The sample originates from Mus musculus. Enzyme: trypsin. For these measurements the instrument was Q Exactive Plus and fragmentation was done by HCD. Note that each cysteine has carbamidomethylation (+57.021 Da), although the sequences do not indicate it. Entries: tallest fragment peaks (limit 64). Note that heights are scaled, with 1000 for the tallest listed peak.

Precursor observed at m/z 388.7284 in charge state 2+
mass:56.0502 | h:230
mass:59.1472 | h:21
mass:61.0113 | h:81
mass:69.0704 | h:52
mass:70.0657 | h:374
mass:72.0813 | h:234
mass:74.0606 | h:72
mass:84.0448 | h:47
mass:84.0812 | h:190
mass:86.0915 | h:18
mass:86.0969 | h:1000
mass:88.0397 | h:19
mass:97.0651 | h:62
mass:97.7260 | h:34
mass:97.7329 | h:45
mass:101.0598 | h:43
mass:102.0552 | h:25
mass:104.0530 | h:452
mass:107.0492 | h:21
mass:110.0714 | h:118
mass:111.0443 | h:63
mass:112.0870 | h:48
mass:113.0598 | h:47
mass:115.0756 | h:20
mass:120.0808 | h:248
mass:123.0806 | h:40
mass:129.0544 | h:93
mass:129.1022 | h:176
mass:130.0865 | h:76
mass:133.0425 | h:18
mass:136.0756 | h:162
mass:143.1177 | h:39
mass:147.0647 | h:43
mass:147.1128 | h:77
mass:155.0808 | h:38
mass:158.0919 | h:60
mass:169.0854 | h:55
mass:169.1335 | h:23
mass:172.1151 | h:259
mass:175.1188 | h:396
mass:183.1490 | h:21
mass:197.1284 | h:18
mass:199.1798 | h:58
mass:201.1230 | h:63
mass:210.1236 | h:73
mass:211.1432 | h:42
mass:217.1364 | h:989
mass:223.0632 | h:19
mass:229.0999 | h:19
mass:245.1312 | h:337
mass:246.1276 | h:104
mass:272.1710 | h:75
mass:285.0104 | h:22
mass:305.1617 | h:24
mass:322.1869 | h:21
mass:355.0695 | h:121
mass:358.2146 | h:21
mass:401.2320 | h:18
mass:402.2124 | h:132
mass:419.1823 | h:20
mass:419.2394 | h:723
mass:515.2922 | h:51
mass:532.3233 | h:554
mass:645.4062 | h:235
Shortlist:
  MLRATGK - 0.75
  anything else - 0.25
Measured neutral mass: 775.442 Da
Peaks accounted for:
mz,ion
74.0606,Imm-T
84.0812,Imm-K-17
86.0969,Imm-L/I
104.0530,Imm-M
112.0870,Imm-R-17
129.1022,y1-18
130.0865,y1-17
147.1128,y1
217.1364,a2
245.1312,b2
358.2146,y4-18
401.2320,b3
515.2922,y5-17
532.3233,y5
645.4062,y6